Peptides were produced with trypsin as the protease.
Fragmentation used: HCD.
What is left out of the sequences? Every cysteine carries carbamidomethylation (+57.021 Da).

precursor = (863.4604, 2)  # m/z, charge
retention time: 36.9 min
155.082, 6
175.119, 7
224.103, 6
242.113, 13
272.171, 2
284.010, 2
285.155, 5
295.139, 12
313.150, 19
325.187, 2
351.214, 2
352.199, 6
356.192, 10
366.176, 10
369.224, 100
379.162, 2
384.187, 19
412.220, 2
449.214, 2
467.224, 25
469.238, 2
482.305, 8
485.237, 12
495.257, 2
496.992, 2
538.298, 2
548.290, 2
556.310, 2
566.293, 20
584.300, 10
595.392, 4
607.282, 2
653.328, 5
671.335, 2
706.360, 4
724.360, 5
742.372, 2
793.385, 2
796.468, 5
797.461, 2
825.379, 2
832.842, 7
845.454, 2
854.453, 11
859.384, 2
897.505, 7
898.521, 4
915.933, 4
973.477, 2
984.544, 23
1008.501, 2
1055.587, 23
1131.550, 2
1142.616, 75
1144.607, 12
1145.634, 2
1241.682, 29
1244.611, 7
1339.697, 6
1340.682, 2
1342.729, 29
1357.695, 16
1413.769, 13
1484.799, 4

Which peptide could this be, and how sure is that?
PGSAATVSASTSNIIPPR
Estimated confidence: 99%

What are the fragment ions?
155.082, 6 [b2+]
175.119, 7 [y1+]
224.103, 6 [b3-H2O+]
242.113, 13 [b3+]
272.171, 2 [y2+]
284.010, 2 [none]
285.155, 5 [a4+]
295.139, 12 [b4-H2O+]
313.150, 19 [b4+]
325.187, 2 [none]
351.214, 2 [y3-H2O+]
352.199, 6 [y3-NH3+]
356.192, 10 [a5+]
366.176, 10 [b5-H2O+]
369.224, 100 [y3+]
379.162, 2 [none]
384.187, 19 [b5+]
412.220, 2 [none]
449.214, 2 [none]
467.224, 25 [b6-H2O+]
469.238, 2 [none]
482.305, 8 [y4+]
485.237, 12 [b6+]
495.257, 2 [none]
496.992, 2 [none]
538.298, 2 [none]
548.290, 2 [none]
556.310, 2 [a7+]
566.293, 20 [b7-H2O+]
584.300, 10 [b7+]
595.392, 4 [y5+]
607.282, 2 [none]
653.328, 5 [b8-H2O+]
671.335, 2 [b8+]
706.360, 4 [none]
724.360, 5 [b9-H2O+]
742.372, 2 [b9+]
793.385, 2 [none]
796.468, 5 [y7+]
797.461, 2 [none]
825.379, 2 [none]
832.842, 7 [none]
845.454, 2 [none]
854.453, 11 [precursor-H2O++]
859.384, 2 [none]
897.505, 7 [none]
898.521, 4 [none]
915.933, 4 [none]
973.477, 2 [none]
984.544, 23 [y9+]
1008.501, 2 [none]
1055.587, 23 [y10+]
1131.550, 2 [none]
1142.616, 75 [y11+]
1144.607, 12 [none]
1145.634, 2 [none]
1241.682, 29 [y12+]
1244.611, 7 [b14+]
1339.697, 6 [none]
1340.682, 2 [none]
1342.729, 29 [y13+]
1357.695, 16 [b15+]
1413.769, 13 [y14+]
1484.799, 4 [y15+]

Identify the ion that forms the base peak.
You are looking at y3+ at m/z 369.224, which corresponds to the last 3 residues (PPR), charge 1+.

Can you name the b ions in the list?
b2, b3, b4, b5, b6, b7, b8, b9, b14 and b15.